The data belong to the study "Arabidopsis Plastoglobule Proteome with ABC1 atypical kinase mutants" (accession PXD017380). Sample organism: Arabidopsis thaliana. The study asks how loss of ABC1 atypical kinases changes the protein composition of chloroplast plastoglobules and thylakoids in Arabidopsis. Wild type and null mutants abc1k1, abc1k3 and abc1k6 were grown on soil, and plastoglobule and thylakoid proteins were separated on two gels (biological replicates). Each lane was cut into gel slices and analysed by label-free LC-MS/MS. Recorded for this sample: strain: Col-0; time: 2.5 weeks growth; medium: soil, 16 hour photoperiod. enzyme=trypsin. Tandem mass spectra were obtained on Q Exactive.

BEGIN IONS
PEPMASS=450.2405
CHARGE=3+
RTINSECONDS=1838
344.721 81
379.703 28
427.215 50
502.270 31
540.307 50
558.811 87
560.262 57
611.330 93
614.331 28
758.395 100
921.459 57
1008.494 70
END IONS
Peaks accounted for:
611.330 → y(5)
758.395 → y(6) +F
379.703 → y(6)^2+
921.459 → y(7) +Y
1008.494 → y(8) +S
560.262 → y(9)-17^2+
Suggested sequence: LVQSYFALHDR [0.90]
Elemental formula: C62H93N17O17 | Calculated monoisotopic mass: 1347.6935 Da | Precursor error: +4.5 ppm